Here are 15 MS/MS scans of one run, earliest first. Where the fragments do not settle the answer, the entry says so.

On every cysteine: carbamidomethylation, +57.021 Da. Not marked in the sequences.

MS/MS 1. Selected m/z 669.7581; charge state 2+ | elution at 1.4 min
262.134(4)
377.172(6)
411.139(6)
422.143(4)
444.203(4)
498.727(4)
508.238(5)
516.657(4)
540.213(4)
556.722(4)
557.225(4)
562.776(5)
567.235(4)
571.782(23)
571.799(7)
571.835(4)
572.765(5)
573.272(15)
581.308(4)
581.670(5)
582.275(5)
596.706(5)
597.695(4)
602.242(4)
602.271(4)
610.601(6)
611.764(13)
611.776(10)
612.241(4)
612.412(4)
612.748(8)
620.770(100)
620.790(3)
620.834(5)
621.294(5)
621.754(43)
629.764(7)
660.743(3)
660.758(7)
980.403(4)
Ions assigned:
377.17 y3 +DDK
411.14 b3 +RSS(ph)
567.24 b4 +R
596.71 b9++
620.77 precursor-H3PO4++
660.76 precursor-H2O++
Best candidate: RSS(ph)RS(ph)VEDDK (confidence 40%) or RS(ph)SRS(ph)VEDDK (confidence 35%) or RS(ph)S(ph)RSVEDDK (confidence 15%)
Localization is not certain.
Protein: Dual specificity protein kinase CLK3 (CLK3, P49761)
Location: 131-140

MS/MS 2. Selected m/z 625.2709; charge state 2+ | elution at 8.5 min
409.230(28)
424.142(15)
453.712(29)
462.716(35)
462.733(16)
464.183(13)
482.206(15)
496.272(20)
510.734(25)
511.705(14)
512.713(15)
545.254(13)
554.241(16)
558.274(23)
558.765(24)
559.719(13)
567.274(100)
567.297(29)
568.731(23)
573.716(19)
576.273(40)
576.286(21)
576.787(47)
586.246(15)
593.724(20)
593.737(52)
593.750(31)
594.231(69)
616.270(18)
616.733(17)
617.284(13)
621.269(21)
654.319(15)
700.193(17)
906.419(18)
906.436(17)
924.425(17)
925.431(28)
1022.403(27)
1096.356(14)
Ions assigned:
409.23 y3 +PHR
567.30 y5 +AS
1022.40 y9
511.71 y9++
568.73 y10++ +N
924.43 y9-H3PO4
462.72 y9-H3PO4++
559.72 y10-H2O++
576.29 precursor-H3PO4++
616.27 precursor-H2O++
Best candidate: LNSS(ph)NSASPHR (confidence 55%) or LNS(ph)SNSASPHR (confidence 20%) or LNSSNS(ph)ASPHR (confidence 20%)
Localization is not certain.
Protein: E3 SUMO-protein ligase RanBP2 (RANBP2, P49792)
Location: 830-840

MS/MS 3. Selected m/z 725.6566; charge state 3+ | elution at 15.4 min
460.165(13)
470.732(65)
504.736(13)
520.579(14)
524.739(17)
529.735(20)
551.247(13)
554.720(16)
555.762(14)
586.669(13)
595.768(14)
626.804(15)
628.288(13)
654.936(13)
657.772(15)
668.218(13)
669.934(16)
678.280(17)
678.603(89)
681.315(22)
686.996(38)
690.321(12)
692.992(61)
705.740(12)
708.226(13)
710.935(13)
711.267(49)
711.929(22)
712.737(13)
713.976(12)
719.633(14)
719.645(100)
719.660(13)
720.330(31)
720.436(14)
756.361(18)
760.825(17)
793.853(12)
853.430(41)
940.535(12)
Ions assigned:
853.43 y8
470.73 y9++ +S
626.80 y12++ +PSQ
760.83 y14++ +TS(ph)
756.36 b7
692.99 precursor-H3PO4+++
719.65 precursor-H2O+++
Best candidate: ESLSTHTS(ph)PSQSPNSVHGSR (confidence 55%) or ESLS(ph)THTSPSQSPNSVHGSR (confidence 10%) or ESLSTHT(ph)SPSQSPNSVHGSR (confidence 10%) or ES(ph)LSTHTSPSQSPNSVHGSR (confidence 5%) or another sequence or form (confidence 20%)
Localization is not certain.

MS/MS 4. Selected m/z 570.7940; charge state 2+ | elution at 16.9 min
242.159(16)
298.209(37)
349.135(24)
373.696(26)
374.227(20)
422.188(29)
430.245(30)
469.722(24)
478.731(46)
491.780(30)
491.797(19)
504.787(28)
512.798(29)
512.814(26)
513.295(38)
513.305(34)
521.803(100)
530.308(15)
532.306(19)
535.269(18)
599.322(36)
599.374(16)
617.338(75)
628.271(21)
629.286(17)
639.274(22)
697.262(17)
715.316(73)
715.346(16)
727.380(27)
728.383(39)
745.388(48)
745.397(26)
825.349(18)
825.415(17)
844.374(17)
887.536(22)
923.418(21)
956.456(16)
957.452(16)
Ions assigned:
628.27 y5
715.32 y6 +S
422.19 y7++ +Q
956.46 y8 +L
478.73 y8++
535.27 y9++ +L
298.21 b3 +ALL
513.31 b5 +QS
530.31 y5-H3PO4
617.34 y6-H3PO4
745.40 y7-H3PO4
825.35 y7-H2O
469.72 y8-H2O++
521.80 precursor-H3PO4++
957.45 y8 isotope
Best candidate: ALLQSSAS(ph)RK (confidence 80%) or ALLQSS(ph)ASRK (confidence 20%)
Localization is not certain.
Protein: Proliferation-associated protein 2G4 (PA2G4, Q9UQ80)
Location: 356-365

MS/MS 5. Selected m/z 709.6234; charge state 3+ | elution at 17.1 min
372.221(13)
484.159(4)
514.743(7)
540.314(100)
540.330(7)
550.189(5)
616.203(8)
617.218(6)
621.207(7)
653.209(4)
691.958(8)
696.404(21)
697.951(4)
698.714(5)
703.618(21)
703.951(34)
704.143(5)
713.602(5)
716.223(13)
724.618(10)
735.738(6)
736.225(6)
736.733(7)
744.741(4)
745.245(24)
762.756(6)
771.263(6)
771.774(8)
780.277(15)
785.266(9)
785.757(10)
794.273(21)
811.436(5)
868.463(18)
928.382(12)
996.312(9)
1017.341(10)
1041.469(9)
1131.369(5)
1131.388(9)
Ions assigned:
372.22 y3 +PQK
540.31 y5 +PA
696.40 y7 +GV
811.44 y8 +D
868.46 y9 +G
514.74 y10++ +C
550.19 b9++
716.22 b12++ +CGD
744.74 b13++ +G
794.27 b14++ +V
621.21 b10-H2O++
735.74 b13-H2O++
736.23 b13-NH3++
785.27 b14-H2O++
785.76 b14-NH3++
703.62 precursor-H2O+++
703.95 precursor-NH3+++
736.73 b13-NH3++ isotope
Best candidate: QGSEHTY(ph)ESCGDGVPAPQK (confidence 80%) or another sequence or form (confidence 20%)

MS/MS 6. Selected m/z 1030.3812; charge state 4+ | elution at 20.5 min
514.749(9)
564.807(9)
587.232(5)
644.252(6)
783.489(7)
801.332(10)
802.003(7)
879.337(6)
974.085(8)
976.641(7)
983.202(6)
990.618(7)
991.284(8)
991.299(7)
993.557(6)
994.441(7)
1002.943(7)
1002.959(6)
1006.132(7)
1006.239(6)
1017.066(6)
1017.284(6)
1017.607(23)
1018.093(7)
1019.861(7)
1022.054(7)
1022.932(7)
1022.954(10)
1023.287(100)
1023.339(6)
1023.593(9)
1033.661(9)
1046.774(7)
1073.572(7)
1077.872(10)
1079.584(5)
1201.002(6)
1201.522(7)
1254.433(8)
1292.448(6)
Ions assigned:
514.75 y9++
587.23 b6
644.25 b7 +G
1292.45 b33+++
Best candidate: LGGDEDGY(ph)EEEEDENSRQS(ph)EDDDSETEKPEADDPK (confidence 5%) or LGGDEDGY(ph)EEEEDENSRQSEDDDS(ph)ETEKPEADDPK (confidence 5%) or LGGDEDGY(ph)EEEEDENS(ph)RQSEDDDSETEKPEADDPK (confidence 5%) or LGGDEDGYEEEEDENSRQS(ph)EDDDS(ph)ETEKPEADDPK (confidence 5%) or another sequence or form (confidence 80%)
Localization is not certain.

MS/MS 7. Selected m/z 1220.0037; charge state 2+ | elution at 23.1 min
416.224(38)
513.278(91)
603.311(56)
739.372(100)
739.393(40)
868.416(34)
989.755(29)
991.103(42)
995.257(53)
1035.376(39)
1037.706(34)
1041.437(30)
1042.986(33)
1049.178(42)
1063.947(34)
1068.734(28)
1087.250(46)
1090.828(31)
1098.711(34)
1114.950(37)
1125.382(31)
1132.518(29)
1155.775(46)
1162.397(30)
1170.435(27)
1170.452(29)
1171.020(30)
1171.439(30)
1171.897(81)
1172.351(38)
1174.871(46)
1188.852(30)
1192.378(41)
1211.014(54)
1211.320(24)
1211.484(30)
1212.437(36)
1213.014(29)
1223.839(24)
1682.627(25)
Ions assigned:
416.22 y4
513.28 y5 +P
739.37 y7 +PE
868.42 y8 +E
1682.63 b17-H2O
1171.02 precursor-H3PO4++
1211.01 precursor-H2O++
1211.48 precursor-NH3++
Best candidate: EEGPPPPSPDGASS(ph)DAEPEPPSGR (confidence 35%) or EEGPPPPSPDGAS(ph)SDAEPEPPSGR (confidence 20%) or another sequence or form (confidence 45%)
Localization is not certain.

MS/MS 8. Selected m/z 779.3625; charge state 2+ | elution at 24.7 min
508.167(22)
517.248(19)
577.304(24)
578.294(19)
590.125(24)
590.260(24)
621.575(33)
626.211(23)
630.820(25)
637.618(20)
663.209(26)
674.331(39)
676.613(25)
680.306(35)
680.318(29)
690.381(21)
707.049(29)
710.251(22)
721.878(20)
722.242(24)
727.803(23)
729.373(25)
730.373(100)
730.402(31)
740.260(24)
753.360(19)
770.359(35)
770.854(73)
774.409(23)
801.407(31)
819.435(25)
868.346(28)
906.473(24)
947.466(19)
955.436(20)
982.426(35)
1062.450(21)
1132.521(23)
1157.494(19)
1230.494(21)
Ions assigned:
577.30 y5
690.38 y6 +L
947.47 y8 +EQ
868.35 b7
801.41 y7-NH3
730.37 precursor-H3PO4++
770.36 precursor-H2O++
770.85 precursor-NH3++
Best candidate: LSKS(ph)DEQLSSLDR (confidence 65%) or LS(ph)KSDEQLSSLDR (confidence 20%)
Localization is not certain.
Protein: Rap guanine nucleotide exchange factor 1 (RAPGEF1, Q13905)
Location: 357-369

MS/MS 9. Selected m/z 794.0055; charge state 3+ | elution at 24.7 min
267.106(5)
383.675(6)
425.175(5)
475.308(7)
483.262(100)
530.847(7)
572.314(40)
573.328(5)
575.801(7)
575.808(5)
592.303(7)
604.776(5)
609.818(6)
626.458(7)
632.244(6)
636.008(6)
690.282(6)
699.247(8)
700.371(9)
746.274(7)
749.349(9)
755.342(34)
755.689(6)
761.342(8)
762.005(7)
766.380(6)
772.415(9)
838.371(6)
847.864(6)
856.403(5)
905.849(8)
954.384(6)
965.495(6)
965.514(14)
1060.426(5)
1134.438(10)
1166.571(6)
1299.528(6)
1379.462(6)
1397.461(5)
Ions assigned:
572.31 y6
700.37 y7 +Q
965.51 y10 +PPA
483.26 y10++
267.11 b2 +EH
609.82 y13-H3PO4++
699.25 b12-H2O++
761.34 precursor-H3PO4+++
Best candidate: EHYPVSS(ph)PSS(ph)PSPPAQPGGVSR (confidence 20%) or EHYPVS(ph)SPSS(ph)PSPPAQPGGVSR (confidence 5%) or EHYPVSS(ph)PSSPS(ph)PPAQPGGVSR (confidence 5%) or EHY(ph)PVSSPSS(ph)PSPPAQPGGVSR (confidence 5%) or another sequence or form (confidence 65%)
Localization is not certain.

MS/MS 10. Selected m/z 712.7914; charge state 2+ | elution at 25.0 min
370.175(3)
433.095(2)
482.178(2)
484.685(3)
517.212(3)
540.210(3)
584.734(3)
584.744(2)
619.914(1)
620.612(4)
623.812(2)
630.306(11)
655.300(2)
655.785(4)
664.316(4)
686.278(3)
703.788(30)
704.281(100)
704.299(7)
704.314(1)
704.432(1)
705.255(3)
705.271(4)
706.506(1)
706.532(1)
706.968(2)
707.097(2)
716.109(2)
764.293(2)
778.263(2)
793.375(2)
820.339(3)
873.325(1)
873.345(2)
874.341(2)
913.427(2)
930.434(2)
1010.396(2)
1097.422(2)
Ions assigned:
517.21 y3 +Y(ph)VR
630.31 y4 +L
873.33 y5 +Y(ph)
1010.40 y6 +H
1097.42 y7 +S
584.73 y8++ +A
540.21 y7-H2O++
778.26 b6-NH3
703.79 precursor-H2O++
704.28 precursor-NH3++
Best candidate: QQASHY(ph)LY(ph)VR (confidence 70%) or QQAS(ph)HYLY(ph)VR (confidence 30%)
Localization is not certain.
Protein: Ribosomal RNA-processing protein 7 homolog A (RRP7A, Q9Y3A4)
Location: 34-43

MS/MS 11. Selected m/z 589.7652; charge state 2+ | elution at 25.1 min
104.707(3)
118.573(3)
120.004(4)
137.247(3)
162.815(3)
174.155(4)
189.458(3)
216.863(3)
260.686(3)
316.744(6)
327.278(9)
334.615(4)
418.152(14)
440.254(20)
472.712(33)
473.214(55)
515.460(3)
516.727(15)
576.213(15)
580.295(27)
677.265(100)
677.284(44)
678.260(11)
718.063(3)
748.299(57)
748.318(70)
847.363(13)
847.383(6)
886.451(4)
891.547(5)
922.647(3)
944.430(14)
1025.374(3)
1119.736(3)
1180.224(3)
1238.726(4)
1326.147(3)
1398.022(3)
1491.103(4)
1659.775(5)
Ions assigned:
418.15 y2 +Y(ph)R
576.21 y4 +AS
677.27 y5 +T
748.30 y6 +A
847.36 y7 +V
944.43 y8 +P
472.71 y8++
Best candidate: FSPVATASY(ph)R (confidence 99%)
Monoisotopic mass: 1177.5169 Da
Intensity explained: 42%
Backbone bonds with an ion: 6 of 9
Protein: DNA-directed RNA polymerases I and III subunit RPAC1 (POLR1C, O15160)
Location: 225-234

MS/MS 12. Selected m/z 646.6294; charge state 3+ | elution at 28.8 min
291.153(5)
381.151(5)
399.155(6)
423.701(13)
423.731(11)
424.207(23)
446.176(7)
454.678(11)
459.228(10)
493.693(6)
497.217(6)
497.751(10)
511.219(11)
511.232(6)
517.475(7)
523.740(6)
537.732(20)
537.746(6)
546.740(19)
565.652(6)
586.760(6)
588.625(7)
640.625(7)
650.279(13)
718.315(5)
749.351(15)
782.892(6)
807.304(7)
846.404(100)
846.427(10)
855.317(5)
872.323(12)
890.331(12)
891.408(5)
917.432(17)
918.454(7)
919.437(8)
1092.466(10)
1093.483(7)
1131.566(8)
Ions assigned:
650.28 y6
749.35 y7 +V
846.40 y8 +P
423.70 y8++
917.43 y9 +A
459.23 y9++
1131.57 y11 +TL
807.30 b6
454.68 b7++ +T
511.22 b8++ +L
1092.47 b9 +A
546.74 b9++
890.33 b7-H2O
497.75 b9-H3PO4++
537.73 b9-H2O++
586.76 b10-NH3++
640.63 precursor-H2O+++
Best candidate: EERS(ph)PQTLAPVGEDAMK (confidence 90%)
Monoisotopic mass: 1936.8602 Da
Intensity explained: 62%
Backbone bonds with an ion: 6 of 16
Protein: Symplekin (SYMPK, Q92797)
Location: 1240-1256

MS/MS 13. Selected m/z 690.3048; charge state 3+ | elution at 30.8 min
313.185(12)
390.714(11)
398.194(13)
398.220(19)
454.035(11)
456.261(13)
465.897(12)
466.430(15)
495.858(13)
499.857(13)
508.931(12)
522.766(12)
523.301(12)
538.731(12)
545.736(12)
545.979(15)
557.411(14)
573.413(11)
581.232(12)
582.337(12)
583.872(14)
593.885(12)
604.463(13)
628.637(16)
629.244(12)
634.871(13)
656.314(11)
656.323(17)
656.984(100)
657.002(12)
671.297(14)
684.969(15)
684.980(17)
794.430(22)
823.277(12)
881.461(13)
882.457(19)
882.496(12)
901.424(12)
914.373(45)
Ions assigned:
794.43 y6
881.46 y7 +S
522.77 y8++ +Y
313.19 b3-H2O
545.74 b10-H3PO4++
629.24 b11-H2O++
Best candidate: TTKT(ph)PEDGDYSYEIIEK (confidence 30%) or T(ph)TKTPEDGDYSYEIIEK (confidence 15%) or TT(ph)KTPEDGDYSYEIIEK (confidence 10%) or TTKTPEDGDY(ph)SYEIIEK (confidence 5%) or another sequence or form (confidence 40%)
Localization is not certain.

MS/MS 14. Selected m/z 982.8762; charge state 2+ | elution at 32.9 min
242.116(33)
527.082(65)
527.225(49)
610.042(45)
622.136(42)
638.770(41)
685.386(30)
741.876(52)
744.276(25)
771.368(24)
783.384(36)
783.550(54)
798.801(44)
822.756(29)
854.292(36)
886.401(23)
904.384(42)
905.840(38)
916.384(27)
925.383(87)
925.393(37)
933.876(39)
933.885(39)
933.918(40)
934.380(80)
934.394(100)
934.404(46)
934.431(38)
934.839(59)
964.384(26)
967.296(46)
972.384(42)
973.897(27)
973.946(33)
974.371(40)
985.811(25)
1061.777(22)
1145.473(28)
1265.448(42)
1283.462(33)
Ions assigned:
771.37 y7
886.40 y8 +D
905.84 y16++
242.12 b3 +GPS
933.89 precursor-H3PO4++
974.37 precursor-NH3++
934.38 precursor-H3PO4++ isotope
Best candidate: GPSS(ph)EGPEEEDGEGFSFK (confidence 55%) or another sequence or form (confidence 45%)

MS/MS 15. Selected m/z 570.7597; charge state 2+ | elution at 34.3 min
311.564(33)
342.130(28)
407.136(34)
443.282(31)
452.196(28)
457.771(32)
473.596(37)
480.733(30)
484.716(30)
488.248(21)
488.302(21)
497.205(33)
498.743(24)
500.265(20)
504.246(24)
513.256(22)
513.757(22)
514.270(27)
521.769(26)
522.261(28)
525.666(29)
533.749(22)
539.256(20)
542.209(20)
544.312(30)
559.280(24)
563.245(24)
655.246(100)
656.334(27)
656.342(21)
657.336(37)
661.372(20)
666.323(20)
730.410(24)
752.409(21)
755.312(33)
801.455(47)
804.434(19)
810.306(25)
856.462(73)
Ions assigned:
488.25 y4
655.25 y5 +S(ph)
656.33 y6-H3PO4
856.46 y8-H3PO4
521.77 precursor-H3PO4++
Best candidate: WSIVS(ph)SPER (confidence 90%) or WSIVSS(ph)PER (confidence 5%)
Localization is not certain.
Monoisotopic mass: 1139.5012 Da
Intensity explained: 21%
Backbone bonds with an ion: 2 of 8
Protein: Tyrosine-protein phosphatase non-receptor type 13 (PTPN13, Q12923)
Location: 1081-1089

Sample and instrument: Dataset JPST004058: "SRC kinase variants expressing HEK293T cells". The sample was obtained from Homo sapiens. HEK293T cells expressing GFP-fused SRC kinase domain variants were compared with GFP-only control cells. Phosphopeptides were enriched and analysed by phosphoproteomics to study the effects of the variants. Sample conditions: strain: HEK293T; material: cell lysate; extract: TiO2 phosphopeptide enrichment. Proteins were proteolysed with trypsin.